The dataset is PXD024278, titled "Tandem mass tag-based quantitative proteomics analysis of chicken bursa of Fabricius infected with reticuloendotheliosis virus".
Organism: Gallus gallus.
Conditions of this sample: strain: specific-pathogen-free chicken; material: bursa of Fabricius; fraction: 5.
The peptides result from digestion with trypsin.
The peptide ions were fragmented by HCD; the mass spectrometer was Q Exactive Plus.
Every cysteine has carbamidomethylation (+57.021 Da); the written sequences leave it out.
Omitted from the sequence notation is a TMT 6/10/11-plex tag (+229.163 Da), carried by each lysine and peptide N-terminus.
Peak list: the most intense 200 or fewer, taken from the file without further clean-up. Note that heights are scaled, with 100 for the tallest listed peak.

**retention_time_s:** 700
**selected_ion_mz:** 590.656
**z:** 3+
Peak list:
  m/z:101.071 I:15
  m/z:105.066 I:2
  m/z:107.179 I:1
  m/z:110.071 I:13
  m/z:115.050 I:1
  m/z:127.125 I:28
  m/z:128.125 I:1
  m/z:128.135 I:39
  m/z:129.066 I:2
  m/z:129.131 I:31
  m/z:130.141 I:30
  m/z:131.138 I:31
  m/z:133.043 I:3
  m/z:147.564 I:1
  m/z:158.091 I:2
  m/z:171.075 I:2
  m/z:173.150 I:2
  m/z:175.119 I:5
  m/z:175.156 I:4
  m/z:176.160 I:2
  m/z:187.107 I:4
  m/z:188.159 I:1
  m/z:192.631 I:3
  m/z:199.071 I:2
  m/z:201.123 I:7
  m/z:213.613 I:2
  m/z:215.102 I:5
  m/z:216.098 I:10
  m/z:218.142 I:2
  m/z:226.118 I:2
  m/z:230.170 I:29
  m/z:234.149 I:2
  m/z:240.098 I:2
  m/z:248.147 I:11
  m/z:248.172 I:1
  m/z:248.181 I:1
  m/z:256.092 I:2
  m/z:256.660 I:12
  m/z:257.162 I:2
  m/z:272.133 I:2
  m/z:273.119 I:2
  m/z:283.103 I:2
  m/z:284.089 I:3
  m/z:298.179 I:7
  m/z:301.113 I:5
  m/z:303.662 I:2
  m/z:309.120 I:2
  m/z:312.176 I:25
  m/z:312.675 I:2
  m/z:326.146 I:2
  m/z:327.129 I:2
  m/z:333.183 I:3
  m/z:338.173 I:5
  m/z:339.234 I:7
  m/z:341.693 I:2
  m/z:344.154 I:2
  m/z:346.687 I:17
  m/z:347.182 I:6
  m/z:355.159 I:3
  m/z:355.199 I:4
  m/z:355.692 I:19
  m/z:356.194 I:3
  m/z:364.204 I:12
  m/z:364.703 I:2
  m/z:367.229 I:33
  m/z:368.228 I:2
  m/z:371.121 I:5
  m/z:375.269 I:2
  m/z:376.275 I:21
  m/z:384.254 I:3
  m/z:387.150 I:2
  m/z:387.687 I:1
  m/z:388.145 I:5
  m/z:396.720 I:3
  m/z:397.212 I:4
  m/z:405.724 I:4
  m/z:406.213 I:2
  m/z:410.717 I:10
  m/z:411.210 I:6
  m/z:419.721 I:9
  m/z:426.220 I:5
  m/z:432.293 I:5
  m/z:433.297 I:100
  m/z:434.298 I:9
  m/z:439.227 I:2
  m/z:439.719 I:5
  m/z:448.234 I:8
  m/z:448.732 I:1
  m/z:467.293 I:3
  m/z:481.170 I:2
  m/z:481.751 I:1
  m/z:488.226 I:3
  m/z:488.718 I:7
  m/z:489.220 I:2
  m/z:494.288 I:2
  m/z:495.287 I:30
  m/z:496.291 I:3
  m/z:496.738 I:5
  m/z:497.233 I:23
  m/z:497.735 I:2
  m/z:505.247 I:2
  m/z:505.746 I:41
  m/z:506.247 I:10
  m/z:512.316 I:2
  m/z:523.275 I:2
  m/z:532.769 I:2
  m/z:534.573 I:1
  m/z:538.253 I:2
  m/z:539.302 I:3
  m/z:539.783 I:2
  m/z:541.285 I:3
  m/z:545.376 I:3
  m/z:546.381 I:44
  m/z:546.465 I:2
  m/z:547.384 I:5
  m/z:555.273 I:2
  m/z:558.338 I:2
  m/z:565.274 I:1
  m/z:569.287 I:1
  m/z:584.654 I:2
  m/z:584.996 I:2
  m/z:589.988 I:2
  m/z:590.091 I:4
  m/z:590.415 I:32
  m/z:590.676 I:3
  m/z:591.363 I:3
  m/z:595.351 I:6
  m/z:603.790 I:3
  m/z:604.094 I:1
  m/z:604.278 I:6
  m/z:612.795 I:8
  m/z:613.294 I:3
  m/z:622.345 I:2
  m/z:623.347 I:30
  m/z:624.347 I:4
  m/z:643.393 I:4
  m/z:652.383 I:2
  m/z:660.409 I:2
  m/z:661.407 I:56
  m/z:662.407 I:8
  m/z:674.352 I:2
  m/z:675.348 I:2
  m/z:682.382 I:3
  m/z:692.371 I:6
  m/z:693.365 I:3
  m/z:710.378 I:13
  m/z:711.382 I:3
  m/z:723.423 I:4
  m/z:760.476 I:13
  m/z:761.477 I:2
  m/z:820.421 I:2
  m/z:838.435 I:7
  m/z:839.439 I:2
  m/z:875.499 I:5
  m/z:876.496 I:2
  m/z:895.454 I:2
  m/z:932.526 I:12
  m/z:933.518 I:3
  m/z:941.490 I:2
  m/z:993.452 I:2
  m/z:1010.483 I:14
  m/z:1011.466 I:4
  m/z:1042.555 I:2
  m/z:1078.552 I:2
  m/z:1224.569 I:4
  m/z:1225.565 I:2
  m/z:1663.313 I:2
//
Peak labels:
* 376.275 = y1
* 433.297 = y2
* 546.381 = y3
* 661.407 = y4
* 760.476 = y5
* 875.499 = y6
* 932.526 = y7
* 367.229 = b1
* 495.287 = b2
* 248.147 = b2++
* 623.347 = b3
* 312.176 = b3++
* 710.378 = b4
* 355.692 = b4++
* 838.435 = b5
* 419.721 = b5++
* 895.454 = b6
* 448.234 = b6++
* 1010.483 = b7
* 505.746 = b7++
* 1224.569 = b9
* 612.795 = b9++
* 643.393 = y4-H2O
* 303.662 = b3-NH3++
* 692.371 = b4-H2O
* 346.687 = b4-H2O++
* 347.182 = b4-NH3++
* 820.421 = b5-H2O
* 410.717 = b5-H2O++
* 411.210 = b5-NH3++
* 439.227 = b6-H2O++
* 439.719 = b6-NH3++
* 993.452 = b7-NH3
* 496.738 = b7-H2O++
* 497.233 = b7-NH3++
* 603.790 = b9-H2O++
* 604.278 = b9-NH3++
* 339.234 = a1
* 467.293 = a2
* 595.351 = a3
* 682.382 = a4
* 584.654 = precursor-H2O+++
* 187.107 = internal DV-CO
* 215.102 = internal DV
* 216.098 = internal QS
* 273.119 = internal SQG
* 301.113 = internal QGD
* 326.146 = internal QQS-H2O
* 344.154 = internal QQS
* 387.150 = internal GDVD
* 388.145 = internal SQGD
* 101.071 = Q immonium
* 110.071 = H immonium
* 230.170 = whole tag
* 127.125 = reporter
* 128.125 = reporter
* 128.135 = reporter
* 129.131 = reporter
* 130.141 = reporter
* 131.138 = reporter
* 312.675 = b3++ M+1
* 356.194 = b4++ M+1
* 434.298 = y2 M+1
* 448.732 = b6++ M+1
* 496.291 = b2 M+1
* 497.735 = b7-NH3++ M+1
* 506.247 = b7++ M+1
* 547.384 = y3 M+1
* 613.294 = b9++ M+1
* 624.347 = b3 M+1
* 662.407 = y4 M+1
* 711.382 = b4 M+1
* 761.477 = y5 M+1
* 839.439 = b5 M+1
* 876.496 = y6 M+1
* 1225.565 = b9 M+1
Ranking: {"HQQSQGDVDLGK": 0.99}
Modifications: only the fixed ones; Monoisotopic mass: 1768.9474 Da; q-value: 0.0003; Protein: WD repeat domain 75 (WDR75, A0A8V0YHC2); Organism: Gallus gallus; Observed mass: 1768.946 Da